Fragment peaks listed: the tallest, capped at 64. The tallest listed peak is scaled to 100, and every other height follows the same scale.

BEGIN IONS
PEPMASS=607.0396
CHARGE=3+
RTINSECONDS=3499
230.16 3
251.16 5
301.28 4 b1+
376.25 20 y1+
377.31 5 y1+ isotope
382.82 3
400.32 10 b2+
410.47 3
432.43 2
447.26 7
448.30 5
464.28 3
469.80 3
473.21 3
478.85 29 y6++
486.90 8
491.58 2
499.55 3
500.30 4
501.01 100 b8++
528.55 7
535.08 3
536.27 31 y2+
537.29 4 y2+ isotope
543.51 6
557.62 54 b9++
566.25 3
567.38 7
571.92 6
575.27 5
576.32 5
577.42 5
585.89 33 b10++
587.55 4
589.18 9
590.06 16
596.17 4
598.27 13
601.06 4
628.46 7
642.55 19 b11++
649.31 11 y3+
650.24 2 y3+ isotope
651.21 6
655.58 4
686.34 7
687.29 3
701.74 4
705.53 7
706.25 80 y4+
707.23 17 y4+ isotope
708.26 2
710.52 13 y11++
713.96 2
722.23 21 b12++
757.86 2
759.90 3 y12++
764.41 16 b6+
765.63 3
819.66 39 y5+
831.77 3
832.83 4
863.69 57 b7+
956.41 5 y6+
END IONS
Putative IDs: {"[+229.1629]-AVPPGLVHLGIC[+57.0215]K[+229.1629]": "99%"}
Chemical formula: C78[13C]8H145N19[15N]2O19S
Monoisotopic mass: 1818.0955 Da
Mass error: +0.8 ppm
Matched intensity: 74%
Backbone bonds with an ion: 9 of 12
From protein: InaD-like protein (PATJ, Q8NI35)
Protein positions: 759-771
Precursor neutral mass: 1818.097 Da
Residues whose order the peaks leave open: P3-L6

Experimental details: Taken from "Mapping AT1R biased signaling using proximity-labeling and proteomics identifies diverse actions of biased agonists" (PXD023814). Species: Homo sapiens. Recorded for this sample: material: cells (streptavidin-enriched proximity-labeled proteins); genotype: doxycycline-inducible AT1R-APEX overexpression; extract: biotin-streptavidin enrichment; method: TMT multiplexed labeling, Orbitrap. Enzymatic digestion was performed using trypsin. The fragments were produced by CID. Fragment m/z values are accurate only to about 0.5.